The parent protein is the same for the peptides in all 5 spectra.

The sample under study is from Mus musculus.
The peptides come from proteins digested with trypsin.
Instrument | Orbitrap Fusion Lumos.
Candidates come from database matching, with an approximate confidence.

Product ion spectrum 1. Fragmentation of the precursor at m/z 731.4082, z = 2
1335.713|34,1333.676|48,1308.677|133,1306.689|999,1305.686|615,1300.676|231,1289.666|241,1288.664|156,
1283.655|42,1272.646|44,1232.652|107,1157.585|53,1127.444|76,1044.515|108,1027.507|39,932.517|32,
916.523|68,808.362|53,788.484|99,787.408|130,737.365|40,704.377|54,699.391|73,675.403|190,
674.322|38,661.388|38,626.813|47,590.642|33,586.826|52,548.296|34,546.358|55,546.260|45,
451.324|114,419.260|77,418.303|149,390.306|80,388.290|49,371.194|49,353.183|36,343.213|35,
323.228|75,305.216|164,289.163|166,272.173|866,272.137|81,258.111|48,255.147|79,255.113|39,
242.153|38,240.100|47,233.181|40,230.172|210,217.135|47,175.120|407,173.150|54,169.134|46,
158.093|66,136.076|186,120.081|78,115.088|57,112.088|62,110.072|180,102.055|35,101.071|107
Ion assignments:
- 175.120: y1
- 289.163: y2
- 546.260: y4
- 674.322: y5
- 787.408: y6
- 1044.515: y8
- 418.303: b1
- 546.358: b2
- 675.403: b3
- 788.484: b4
- 158.093: y1-NH3
- 272.137: y2-NH3
- 390.306: a1
- 353.183: internal QEL-H2O
- 371.194: internal QEL
- 101.071: imm Q
- 102.055: imm E
- 112.088: imm R-NH3
- 305.216: cleaved tag
Peptide call: [TMTpro]-LQELQQENR, probability 0.99

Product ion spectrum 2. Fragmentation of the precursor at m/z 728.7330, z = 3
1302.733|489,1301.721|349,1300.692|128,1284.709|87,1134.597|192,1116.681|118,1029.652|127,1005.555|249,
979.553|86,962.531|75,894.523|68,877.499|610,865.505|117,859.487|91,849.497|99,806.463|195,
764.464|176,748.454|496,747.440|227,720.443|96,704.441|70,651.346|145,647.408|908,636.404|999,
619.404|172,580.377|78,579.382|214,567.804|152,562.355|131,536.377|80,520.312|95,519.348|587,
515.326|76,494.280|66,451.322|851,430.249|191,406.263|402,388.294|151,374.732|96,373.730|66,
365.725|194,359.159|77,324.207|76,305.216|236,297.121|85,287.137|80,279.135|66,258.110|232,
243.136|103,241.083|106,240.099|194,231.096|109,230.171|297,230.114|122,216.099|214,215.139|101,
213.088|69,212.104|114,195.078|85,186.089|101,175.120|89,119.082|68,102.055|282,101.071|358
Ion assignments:
- 451.322: y1
- 579.382: y2
- 636.404: y3
- 764.464: y4
- 865.505: y5
- 979.553: y6
- 406.263: b1
- 519.348: b2
- 647.408: b3
- 748.454: b4
- 877.499: b5
- 1005.555: b6
- 1134.597: b7
- 562.355: y2-NH3
- 747.440: y4-NH3
- 962.531: y6-NH3
- 859.487: b5-H2O
- 186.089: internal AN
- 212.104: internal QT-H2O
- 216.099: internal NT
- 230.114: internal QT
- 240.099: internal EQ-H2O
- 258.110: internal EQ
- 287.137: internal ANT
- 359.159: internal QTE
- 101.071: imm Q
- 102.055: imm E
- 305.216: cleaved tag
Peptide call: [TMTpro]-TLQTEQEANTQGQK[TMTpro], probability 0.99

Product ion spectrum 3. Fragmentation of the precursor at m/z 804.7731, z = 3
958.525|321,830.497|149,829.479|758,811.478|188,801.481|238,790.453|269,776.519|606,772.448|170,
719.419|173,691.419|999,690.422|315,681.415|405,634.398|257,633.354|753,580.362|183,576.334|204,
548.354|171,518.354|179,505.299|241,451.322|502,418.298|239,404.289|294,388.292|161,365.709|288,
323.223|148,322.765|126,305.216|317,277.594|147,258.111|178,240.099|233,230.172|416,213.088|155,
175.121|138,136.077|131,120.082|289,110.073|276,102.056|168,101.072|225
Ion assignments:
- 451.322: y1
- 580.362: y2
- 681.415: y3
- 505.299: b2
- 576.334: b3
- 633.354: b4
- 829.479: b6
- 958.525: b7
- 811.478: b6-H2O
- 801.481: a6
- 240.099: internal EAG-H2O
- 258.111: internal EAG
- 101.072: imm Q
- 102.056: imm E
- 120.082: imm F
- 305.216: cleaved tag
Peptide call: [TMTpro]-AEAGPVEQQFLQETEK[TMTpro], probability 0.99

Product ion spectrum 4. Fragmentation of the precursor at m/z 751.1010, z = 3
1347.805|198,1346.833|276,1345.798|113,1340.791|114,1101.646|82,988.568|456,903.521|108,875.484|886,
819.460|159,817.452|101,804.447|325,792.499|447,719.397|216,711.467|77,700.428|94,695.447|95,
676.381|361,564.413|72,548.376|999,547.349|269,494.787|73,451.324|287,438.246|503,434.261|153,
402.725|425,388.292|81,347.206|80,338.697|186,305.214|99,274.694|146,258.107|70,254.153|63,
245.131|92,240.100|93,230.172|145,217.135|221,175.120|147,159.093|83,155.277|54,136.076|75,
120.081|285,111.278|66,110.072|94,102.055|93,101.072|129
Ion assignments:
- 451.324: y1
- 548.376: y2
- 274.694: y2++
- 695.447: y3
- 792.499: y4
- 434.261: b1
- 547.349: b2
- 676.381: b3
- 804.447: b4
- 875.484: b5
- 988.568: b6
- 1101.646: b7
- 903.521: y5-H2O
- 217.135: internal PF-CO
- 245.131: internal PF
- 101.072: imm Q
- 102.055: imm E
- 120.081: imm F
- 305.214: cleaved tag
Peptide call: [TMTpro]-ELEQALLASAEPFPK[TMTpro], probability 0.99

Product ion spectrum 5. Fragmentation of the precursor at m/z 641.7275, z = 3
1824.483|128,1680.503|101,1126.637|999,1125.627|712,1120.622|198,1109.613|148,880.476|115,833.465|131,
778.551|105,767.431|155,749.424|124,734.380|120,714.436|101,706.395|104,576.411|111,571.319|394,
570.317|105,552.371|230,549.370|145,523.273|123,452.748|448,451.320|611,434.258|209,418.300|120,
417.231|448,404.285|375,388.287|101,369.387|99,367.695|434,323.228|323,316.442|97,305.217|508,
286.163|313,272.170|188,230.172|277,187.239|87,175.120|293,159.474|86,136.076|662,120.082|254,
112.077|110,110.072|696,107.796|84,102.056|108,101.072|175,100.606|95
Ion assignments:
- 451.320: y1
- 552.371: y2
- 778.551: y4
- 434.258: b1
- 571.319: b2
- 286.163: b2++
- 734.380: b3
- 367.695: b3++
- 417.231: b4++
- 452.748: b5++
- 706.395: a3
- 101.072: imm Q
- 102.056: imm E
- 110.072: imm H
- 136.076: imm Y
- 305.217: cleaved tag
Peptide call: [TMTpro]-EHYVAIQLLTK[TMTpro], probability 0.99

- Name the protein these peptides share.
  A-kinase anchor protein 9 (Akap9, Q70FJ1).